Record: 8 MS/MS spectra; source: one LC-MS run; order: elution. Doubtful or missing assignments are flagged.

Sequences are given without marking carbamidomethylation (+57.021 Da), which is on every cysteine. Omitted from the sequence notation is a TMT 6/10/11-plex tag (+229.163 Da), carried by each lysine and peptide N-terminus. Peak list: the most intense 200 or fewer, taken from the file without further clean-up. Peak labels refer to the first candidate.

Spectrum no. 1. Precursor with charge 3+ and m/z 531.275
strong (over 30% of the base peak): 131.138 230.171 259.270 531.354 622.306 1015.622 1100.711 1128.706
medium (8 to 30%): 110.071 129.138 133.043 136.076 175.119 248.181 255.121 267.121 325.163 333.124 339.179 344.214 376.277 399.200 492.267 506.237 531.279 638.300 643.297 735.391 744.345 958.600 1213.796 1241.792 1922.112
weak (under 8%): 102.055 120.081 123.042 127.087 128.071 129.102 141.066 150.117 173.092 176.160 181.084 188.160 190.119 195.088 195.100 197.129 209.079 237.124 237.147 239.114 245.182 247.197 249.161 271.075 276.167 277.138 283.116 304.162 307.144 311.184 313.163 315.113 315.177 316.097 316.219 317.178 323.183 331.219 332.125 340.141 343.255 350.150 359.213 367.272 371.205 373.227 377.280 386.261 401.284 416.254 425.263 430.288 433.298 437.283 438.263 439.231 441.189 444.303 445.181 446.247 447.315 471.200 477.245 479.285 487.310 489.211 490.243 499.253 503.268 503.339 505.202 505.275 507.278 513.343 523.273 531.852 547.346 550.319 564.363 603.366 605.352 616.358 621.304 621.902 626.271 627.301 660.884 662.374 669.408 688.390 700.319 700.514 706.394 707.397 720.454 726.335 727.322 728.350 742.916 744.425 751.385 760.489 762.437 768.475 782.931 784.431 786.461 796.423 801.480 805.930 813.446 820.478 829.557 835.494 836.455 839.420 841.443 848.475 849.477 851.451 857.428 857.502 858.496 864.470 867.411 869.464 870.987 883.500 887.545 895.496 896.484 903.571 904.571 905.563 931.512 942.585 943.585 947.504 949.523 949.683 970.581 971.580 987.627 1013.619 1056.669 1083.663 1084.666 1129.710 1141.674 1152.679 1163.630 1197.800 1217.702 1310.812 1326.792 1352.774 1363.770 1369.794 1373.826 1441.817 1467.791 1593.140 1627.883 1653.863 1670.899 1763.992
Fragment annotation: y1 +R (175.12), y2 +E (304.16), y3 +W[+15.9949] (506.24), y4 +H (643.30), y5 +T (744.35), y6 +I (857.43), b1 +N (344.21), b2 +Y (507.28), b3 +D (622.31), b4 +L (735.39), b5 +I (848.48), b6 +T (949.52), y3-NH3 (489.21), y4-NH3 (626.27), y5-H2O (726.34), y5-NH3 (727.32), y6-H2O (839.42), y7-NH3 2+ (477.25), b6-H2O (931.51), a1 (316.22), a2 (479.29), a4 (707.40), a5 (820.48), precursor 3+ (531.28), THW[+15.9949] internal (441.19), imm E (102.06), imm H (110.07), imm Y (136.08), cleaved tag (230.17), reporter ion (129.14), reporter ion (131.14), b5 iso1 (849.48)
Leading candidate: NYDLITHW[+15.9949]ER
Estimated confidence: 75%

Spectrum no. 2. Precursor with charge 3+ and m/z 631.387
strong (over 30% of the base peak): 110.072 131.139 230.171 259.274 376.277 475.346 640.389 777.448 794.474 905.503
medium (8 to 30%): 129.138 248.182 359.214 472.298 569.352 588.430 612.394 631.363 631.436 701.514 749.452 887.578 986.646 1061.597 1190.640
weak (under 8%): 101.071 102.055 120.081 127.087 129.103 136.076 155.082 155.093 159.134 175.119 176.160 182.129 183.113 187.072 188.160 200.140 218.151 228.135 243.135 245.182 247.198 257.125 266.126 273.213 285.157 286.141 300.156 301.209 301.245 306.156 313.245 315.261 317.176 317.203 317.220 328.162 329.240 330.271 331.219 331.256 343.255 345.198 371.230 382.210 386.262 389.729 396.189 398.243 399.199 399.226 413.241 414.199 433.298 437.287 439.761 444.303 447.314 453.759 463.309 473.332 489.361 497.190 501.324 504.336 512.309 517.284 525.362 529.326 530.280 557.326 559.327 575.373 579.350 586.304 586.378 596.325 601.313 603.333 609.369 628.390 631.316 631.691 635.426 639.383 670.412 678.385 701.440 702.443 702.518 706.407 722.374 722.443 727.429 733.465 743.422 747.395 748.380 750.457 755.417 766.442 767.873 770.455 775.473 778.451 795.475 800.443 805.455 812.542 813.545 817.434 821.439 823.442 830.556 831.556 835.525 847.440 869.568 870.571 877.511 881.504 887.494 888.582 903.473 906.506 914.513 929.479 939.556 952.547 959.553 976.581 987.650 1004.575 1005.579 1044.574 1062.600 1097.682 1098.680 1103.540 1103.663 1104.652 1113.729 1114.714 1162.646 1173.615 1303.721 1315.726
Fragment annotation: y1 +K (376.28), y2 +V (475.35), y3 +I (588.43), y4 +L (701.51), y5 +E (830.56), y6 +G (887.58), y7 +V (986.65), y8 +Q (1114.71), b1 +E (359.21), b2 +L (472.30), b3 +P (569.35), b4 +A (640.39), b5 +H (777.45), b6 +Q (905.50), b7 +V (1004.58), b8 +G (1061.60), b9 +E (1190.64), b10 +L (1303.72), y5-H2O (812.54), y6-H2O (869.57), y8-NH3 (1097.68), b6-H2O (887.49), b8-NH3 (1044.57), b9-NH3 (1173.62), a1 (331.22), a2 (444.30), a4 (612.39), a5 (749.45), a6 (877.51), a7 (976.58), a9 (1162.65), GE internal (187.07), QV-CO internal (200.14), QV internal (228.14), EL internal (243.14), HQ internal (266.13), QVG internal (285.16), VGE internal (286.14), GEL internal (300.16), PAH internal (306.16), VGEL internal (399.23), GELI internal (413.24), QVGE internal (414.20), imm Q (101.07), imm E (102.06), imm H (110.07), cleaved tag (230.17), reporter ion (129.14), reporter ion (131.14), y4 iso1 (702.52), a5 iso1 (750.46), b5 iso1 (778.45), y5-H2O iso1 (813.55), y5 iso1 (831.56), y6-H2O iso1 (870.57), y6 iso1 (888.58), b6 iso1 (906.51), y7 iso1 (987.65), b7 iso1 (1005.58), b8 iso1 (1062.60), y8-NH3 iso1 (1098.68)
Leading candidate: ELPAHQVGELIVK isolated at M+1
Estimated confidence: 99%
Matched intensity: 68%

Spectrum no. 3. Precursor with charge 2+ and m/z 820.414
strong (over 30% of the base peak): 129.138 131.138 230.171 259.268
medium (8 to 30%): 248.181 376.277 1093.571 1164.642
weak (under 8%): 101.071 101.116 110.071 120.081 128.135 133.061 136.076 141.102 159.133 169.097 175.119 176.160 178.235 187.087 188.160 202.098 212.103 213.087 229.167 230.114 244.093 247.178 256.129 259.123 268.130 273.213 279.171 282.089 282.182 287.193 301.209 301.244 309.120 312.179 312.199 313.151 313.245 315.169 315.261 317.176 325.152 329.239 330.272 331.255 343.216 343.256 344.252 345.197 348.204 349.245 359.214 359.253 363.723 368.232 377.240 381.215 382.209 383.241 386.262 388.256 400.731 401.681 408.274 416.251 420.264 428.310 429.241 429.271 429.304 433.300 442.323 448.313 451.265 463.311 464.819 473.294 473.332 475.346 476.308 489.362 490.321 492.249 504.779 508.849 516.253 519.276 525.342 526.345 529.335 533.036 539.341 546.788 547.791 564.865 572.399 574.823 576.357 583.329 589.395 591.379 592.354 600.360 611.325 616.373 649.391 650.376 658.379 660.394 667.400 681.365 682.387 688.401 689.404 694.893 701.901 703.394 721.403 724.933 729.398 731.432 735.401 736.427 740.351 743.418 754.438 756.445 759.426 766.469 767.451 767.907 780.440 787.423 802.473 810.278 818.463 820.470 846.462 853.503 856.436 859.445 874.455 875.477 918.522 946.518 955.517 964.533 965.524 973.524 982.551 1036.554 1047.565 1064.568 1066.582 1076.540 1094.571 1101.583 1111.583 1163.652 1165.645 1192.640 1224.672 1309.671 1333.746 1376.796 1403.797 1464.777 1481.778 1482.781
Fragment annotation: y1 +N (133.06), y2 +P (230.11), b1 +F (377.24), b2 +V (476.31), b4 +PS (660.39), b5 +A (731.43), b6 +S (818.46), b7 +G (875.48), b8 +A (946.52), b9 +T (1047.57), b11 +FD (1309.67), y2-H2O (212.10), y2-NH3 (213.09), y3-H2O (313.15), a1 (349.25), a2 (448.31), a8 (918.52), imm F (120.08), cleaved tag (230.17), reporter ion (128.14), reporter ion (129.14), reporter ion (131.14)
Leading candidate: FVPSASGATFDTPN
Estimated confidence: 85%
Matched intensity: 33%

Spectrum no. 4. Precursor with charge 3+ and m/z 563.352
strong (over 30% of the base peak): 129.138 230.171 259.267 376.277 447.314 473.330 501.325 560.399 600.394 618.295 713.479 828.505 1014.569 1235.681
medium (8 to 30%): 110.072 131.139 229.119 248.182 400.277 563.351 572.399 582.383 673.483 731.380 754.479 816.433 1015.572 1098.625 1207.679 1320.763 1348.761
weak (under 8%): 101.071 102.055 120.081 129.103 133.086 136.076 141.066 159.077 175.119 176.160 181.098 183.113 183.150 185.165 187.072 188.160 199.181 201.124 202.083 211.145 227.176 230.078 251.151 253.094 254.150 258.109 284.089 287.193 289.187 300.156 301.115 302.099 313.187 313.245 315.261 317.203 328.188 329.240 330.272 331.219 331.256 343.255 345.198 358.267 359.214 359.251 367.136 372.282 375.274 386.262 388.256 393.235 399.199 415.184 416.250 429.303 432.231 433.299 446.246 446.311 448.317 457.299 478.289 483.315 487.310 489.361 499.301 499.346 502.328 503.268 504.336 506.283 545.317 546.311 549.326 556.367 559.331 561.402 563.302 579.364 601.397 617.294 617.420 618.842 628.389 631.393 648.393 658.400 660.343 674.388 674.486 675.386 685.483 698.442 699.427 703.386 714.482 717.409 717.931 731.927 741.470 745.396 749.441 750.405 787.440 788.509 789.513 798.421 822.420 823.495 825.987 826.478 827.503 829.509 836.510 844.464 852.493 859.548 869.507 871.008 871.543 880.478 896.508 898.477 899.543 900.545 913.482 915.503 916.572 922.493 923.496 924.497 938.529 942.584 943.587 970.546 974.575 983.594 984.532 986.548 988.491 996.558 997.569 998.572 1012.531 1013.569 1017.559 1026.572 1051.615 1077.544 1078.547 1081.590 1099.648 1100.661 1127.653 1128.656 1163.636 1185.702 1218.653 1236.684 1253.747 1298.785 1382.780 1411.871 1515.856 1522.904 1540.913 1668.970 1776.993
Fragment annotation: y1 +K (376.28), y2 +A (447.31), y3 +I (560.40), y4 +I (673.48), y5 +D (788.51), y6 +A (859.55), y7 +D (974.58), b1 +G (287.19), b2 +I (400.28), b3 +T (501.33), b4 +V (600.39), b5 +I (713.48), b6 +D (828.51), b7 +A (899.54), b8 +D (1014.57), b9 +I (1127.65), y1-H2O (358.27), y1-NH3 (359.25), y2-H2O (429.30), b3-H2O (483.32), b4-H2O (582.38), b8-H2O (996.56), a2 (372.28), a3 (473.33), a4 (572.40), a5 (685.48), a7 (871.54), DA-CO internal (159.08), TV-H2O internal (183.11), DA internal (187.07), II-CO internal (199.18), TV internal (201.12), II internal (227.18), ID internal (229.12), IDA internal (300.16), DAD internal (302.10), VID internal (328.19), IDAD internal (415.18), cleaved tag (230.17), reporter ion (129.14), reporter ion (131.14), y2 iso1 (448.32), b3 iso1 (502.33), y3 iso1 (561.40), b4 iso1 (601.40), y4 iso1 (674.49), b5 iso1 (714.48), y5 iso1 (789.51), b6 iso1 (829.51), b7 iso1 (900.55), b8-H2O iso1 (997.57), b8-H2O iso2 (998.57), b8 iso1 (1015.57), b9 iso1 (1128.66)
Leading candidate: GITVIDADIIAK isolated at M+1
Estimated confidence: 99%
Matched intensity: 61%

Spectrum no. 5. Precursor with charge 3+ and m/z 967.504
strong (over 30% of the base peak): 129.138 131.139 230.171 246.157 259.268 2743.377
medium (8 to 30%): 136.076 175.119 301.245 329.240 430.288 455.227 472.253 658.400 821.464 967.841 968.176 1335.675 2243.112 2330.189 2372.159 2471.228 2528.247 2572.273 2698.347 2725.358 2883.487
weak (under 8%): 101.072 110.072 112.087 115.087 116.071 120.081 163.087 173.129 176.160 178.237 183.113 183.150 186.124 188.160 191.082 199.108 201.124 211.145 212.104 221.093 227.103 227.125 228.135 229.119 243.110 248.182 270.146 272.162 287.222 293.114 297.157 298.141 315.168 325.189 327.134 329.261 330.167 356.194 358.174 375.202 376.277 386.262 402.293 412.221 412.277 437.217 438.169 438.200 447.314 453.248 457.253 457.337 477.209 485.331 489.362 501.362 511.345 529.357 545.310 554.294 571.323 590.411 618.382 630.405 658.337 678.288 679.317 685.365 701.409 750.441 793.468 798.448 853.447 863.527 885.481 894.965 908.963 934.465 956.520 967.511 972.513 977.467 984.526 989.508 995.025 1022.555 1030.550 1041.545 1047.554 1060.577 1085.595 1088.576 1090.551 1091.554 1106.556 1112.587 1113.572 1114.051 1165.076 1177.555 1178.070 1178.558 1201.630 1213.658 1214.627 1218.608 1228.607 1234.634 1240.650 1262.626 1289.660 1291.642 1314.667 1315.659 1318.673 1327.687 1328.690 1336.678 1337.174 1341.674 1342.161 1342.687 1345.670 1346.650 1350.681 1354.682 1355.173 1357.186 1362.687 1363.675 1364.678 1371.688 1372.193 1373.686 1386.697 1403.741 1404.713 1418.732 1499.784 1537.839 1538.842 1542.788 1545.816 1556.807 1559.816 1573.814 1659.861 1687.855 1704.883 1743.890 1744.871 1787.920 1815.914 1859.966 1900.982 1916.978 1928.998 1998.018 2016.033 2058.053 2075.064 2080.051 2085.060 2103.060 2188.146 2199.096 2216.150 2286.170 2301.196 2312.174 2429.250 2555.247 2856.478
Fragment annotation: none
Leading candidate: no reliable match

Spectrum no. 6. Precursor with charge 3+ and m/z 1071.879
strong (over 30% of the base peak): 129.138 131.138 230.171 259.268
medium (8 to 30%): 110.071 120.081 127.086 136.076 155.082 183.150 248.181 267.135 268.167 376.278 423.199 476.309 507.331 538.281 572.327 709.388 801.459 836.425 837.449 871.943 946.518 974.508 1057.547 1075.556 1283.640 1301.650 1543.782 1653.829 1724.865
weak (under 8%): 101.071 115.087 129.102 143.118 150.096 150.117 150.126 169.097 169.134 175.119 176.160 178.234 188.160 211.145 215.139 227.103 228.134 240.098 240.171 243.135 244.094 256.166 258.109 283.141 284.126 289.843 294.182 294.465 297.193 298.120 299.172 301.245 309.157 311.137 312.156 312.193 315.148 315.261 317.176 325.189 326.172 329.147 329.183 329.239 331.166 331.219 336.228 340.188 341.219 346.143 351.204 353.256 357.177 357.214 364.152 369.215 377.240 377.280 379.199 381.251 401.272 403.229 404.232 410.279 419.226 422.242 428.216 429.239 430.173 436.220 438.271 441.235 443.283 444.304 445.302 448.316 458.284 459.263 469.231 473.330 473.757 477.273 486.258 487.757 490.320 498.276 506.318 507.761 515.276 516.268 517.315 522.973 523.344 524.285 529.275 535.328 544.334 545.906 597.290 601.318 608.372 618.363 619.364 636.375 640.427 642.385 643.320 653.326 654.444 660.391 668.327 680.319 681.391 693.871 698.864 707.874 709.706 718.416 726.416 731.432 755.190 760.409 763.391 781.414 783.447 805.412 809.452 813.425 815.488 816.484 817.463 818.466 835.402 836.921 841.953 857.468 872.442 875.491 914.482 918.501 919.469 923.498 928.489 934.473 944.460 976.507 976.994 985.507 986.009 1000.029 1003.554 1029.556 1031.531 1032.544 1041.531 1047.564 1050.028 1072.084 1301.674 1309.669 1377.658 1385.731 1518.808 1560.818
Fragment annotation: y2 +TF (267.14), y4 +PI (477.27), y8 (801.46), b1 +V (329.24), b2 +N (443.28), b3 +E (572.33), b4 +H (709.39), b5 +Q (837.45), b5 2+ (419.23), b6 +H (974.51), b6 2+ (487.76), b7 +T (1075.56), b7 2+ (538.28), b9 +PE (1301.65), b10 2+ +I (707.87), b11 +E (1543.78), b12 2+ +Q (836.43), b13 2+ +A (871.94), b14 2+ +L (928.49), b15 2+ +N (985.51), b16 2+ +E (1050.03), y4-H2O (459.26), y8-H2O (783.45), b7-H2O (1057.55), b7-H2O 2+ (529.28), b9-H2O (1283.64), b10-H2O 2+ (698.86), b11-H2O 2+ (763.39), b12-H2O (1653.83), b13-H2O (1724.87), b15-H2O 2+ (976.51), b15-NH3 2+ (976.99), a1 (301.25), a3 (544.33), a4 (681.39), a5 (809.45), a6 (946.52), a7 (1047.56), GLG internal (228.13), PGL internal (268.17), QPG internal (283.14), PIT-H2O internal (294.18), ALN internal (299.17), EQA-H2O internal (311.14), PIT internal (312.19), PGLG internal (325.19), EQA internal (329.15), PEI internal (340.19), LNE internal (357.18), GPIT internal (369.22), LGPI internal (381.25), PGLGP internal (422.24), ALNE internal (428.22), NEW internal (430.17), TPEI internal (441.24), PEIE internal (469.23), PGLGPI internal (535.33), PEIEQ internal (597.29), PEIEQA internal (668.33), imm Q (101.07), imm H (110.07), imm F (120.08), cleaved tag (230.17), reporter ion (129.14), reporter ion (131.14), b12 2+ iso1 (836.92), b13 2+ iso1 (872.44), b15 2+ iso1 (986.01)
Leading candidate: VNEHQHTPEIEQALNEWQPGLGPITF
Estimated confidence: 99%
Matched intensity: 51%

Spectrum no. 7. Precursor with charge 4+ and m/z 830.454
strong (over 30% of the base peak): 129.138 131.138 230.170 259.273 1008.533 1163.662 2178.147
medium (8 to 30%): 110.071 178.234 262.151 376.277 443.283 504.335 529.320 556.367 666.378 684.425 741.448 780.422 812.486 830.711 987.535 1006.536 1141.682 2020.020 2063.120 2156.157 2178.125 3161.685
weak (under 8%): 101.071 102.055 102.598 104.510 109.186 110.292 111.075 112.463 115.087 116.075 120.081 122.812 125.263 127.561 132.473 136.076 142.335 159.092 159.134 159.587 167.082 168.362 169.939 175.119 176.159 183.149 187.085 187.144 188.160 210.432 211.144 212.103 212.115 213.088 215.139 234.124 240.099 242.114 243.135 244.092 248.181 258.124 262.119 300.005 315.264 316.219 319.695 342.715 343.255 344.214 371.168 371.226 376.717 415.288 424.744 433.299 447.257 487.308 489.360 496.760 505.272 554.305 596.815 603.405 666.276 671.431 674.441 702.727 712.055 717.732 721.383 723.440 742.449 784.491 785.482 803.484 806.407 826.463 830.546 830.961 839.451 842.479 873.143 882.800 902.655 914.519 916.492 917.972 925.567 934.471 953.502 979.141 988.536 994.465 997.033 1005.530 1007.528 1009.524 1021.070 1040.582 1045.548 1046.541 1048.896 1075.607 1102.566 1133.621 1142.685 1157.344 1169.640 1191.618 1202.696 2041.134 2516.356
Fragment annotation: y1 +K (376.28), y2 +Q (504.34), y3 +V (603.41), y4 +A (674.44), y5 +E (803.48), y8 +PLQ (1141.68), y16 2+ (1075.61), b1 +N (344.21), b2 +V (443.28), b3 +I (556.37), b4 +Q (684.43), b5 +G (741.45), b6 +A (812.49), b7 +L (925.57), b9 +ED (1169.64), b16 (2041.13), b16 2+ (1021.07), b17 +D[+21.9819] (2178.15), b20 +PLQ (2516.36), y2-NH3 (487.31), y6-NH3 (914.52), b5-H2O (723.44), a1 (316.22), a2 (415.29), a6 (784.49), DAG internal (244.09), imm Q (101.07), imm E (102.06), cleaved tag (230.17), reporter ion (129.14), reporter ion (131.14), b5 iso1 (742.45), y8 iso1 (1142.69)
Leading candidate: NVIQGALEDAGSALKDDPLQEAVQK with a sodium ion in place of a proton (+21.982 Da); the site is not settled
Estimated confidence: 90%

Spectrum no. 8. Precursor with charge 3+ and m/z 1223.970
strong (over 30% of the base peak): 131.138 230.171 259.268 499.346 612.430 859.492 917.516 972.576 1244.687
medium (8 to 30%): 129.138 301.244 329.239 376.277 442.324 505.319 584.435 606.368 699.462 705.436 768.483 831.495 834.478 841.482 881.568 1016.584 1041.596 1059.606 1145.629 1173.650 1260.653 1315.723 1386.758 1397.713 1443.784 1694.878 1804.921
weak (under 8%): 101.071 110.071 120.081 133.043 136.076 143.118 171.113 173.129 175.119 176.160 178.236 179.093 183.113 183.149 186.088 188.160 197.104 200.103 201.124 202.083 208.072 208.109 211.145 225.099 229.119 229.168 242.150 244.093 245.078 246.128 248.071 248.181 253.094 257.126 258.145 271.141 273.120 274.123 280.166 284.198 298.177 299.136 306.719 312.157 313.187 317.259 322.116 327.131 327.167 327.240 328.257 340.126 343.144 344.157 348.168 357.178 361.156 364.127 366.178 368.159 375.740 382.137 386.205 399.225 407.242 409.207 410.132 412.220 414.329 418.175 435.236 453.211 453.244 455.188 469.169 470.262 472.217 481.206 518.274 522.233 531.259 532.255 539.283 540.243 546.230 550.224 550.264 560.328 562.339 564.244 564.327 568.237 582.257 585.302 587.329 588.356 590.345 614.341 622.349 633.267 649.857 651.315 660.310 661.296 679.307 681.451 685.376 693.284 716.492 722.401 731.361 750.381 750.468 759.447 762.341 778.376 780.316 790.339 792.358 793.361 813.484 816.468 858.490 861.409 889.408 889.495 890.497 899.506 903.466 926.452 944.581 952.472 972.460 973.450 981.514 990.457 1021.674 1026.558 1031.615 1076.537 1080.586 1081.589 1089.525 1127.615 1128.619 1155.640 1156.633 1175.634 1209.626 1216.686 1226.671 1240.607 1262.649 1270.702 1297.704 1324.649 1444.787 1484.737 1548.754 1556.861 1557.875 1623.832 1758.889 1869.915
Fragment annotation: y1 +K (376.28), y7 (1016.58), y8 +E (1145.63), y9 +D (1260.65), y17 2+ (1089.53), b1 +V (329.24), b2 +I (442.32), b4 +VA (612.43), b5 +S (699.46), y8-H2O (1127.62), b5-H2O (681.45), b6-H2O (768.48), a1 (301.24), a2 (414.33), a4 (584.44), imm Q (101.07), imm Y (136.08), cleaved tag (230.17), reporter ion (129.14), reporter ion (131.14), y8-H2O iso1 (1128.62)
Leading candidate: VIVASSDKAYGDQEN[+0.9840]LPYDENMPLQGK
Estimated confidence: 55%
Not ruled out: VIVASSDKAYGDQENLPYDENMPLQGK isolated at M+1 (20%); VIVASSDKAYGDQ[+0.9840]ENLPYDENMPLQGK (15%)
Either deamidation, or the instrument picked a heavier isotope.

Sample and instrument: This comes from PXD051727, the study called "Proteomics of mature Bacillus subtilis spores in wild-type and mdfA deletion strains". This sample is of Bacillus subtilis PY79 origin. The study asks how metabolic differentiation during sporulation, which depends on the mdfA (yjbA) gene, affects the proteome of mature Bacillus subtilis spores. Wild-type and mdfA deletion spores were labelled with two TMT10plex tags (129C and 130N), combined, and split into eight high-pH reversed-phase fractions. Recorded for this sample: strain: PY79; material: mature spores; extract: high pH reversed-phase peptide fraction; fraction: 4. Digest: trypsin. Acquisition instrument: Orbitrap Fusion.